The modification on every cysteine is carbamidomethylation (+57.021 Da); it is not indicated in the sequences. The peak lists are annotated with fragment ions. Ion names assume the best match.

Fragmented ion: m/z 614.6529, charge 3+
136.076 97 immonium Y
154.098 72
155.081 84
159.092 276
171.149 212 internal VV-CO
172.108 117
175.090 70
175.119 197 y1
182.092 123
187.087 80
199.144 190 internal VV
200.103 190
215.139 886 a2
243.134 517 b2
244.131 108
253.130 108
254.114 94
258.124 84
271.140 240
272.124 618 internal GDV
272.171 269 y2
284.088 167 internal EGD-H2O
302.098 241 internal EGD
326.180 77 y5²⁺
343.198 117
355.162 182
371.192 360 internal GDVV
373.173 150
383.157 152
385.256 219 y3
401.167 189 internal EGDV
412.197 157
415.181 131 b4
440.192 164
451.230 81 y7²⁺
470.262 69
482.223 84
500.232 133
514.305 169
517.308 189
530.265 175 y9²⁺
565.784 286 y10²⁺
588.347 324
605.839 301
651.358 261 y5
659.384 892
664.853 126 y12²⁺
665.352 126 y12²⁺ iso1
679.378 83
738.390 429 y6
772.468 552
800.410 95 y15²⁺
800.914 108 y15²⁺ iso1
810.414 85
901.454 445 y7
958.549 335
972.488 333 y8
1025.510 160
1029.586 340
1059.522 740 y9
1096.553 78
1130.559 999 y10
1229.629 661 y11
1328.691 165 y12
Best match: IEGDVVVASAYSHELPR (very high)
PTMs: none | Elemental formula: C81H128N22O27 | Calculated monoisotopic mass: 1840.9319 Da | Order taken from the database: I1-E2, G3-D4, H13-E14
Probable second peptide in the scan: QAAWLAAGSVVR, charge 2, m/z 614.84; its peaks: 200.103 (b2), 271.140 (b3), 517.308 (y5), 588.347 (y6), 659.384 (y7), 772.468 (y8), 958.549 (y9), 1029.586 (y10)

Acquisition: Protein digestion was performed with trypsin. Frag. method: HCD.